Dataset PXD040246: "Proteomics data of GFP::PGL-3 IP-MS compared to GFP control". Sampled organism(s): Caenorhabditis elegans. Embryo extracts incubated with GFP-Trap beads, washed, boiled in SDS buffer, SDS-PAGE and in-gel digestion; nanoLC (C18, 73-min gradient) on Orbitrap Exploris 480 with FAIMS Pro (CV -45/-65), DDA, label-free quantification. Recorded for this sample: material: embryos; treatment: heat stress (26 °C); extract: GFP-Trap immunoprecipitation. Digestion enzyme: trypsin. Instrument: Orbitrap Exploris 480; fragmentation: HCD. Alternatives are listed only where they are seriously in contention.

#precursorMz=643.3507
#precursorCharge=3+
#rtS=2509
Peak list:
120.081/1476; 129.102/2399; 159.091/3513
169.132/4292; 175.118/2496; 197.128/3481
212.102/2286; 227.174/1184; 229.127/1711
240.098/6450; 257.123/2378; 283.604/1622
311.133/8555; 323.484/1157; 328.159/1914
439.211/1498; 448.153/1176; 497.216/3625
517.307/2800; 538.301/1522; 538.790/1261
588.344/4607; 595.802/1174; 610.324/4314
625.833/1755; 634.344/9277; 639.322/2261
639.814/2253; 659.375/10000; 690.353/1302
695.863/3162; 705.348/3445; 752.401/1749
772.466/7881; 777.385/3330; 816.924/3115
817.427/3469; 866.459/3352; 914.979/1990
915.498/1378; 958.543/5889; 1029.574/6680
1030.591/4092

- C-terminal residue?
  Arginine (R).

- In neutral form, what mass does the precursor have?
  The neutral mass is 1927.030 Da, from (m/z − 1.00728) × 3.

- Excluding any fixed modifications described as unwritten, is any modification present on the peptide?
  The answer is no.

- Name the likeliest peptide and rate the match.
    VPVELLSDEKINEISSR - 0.99

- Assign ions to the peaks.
  610.324 [y16+++], 169.132 [a2], 197.128 [b2], 817.427 [y14++ M+1], 705.348 [y6], 866.459 [y15++], 695.863 [y12++], 816.924 [y14++], 175.118 [y1], 639.322 [y11++], 914.979 [y16++], 752.401 [y13++], 595.802 [y10++]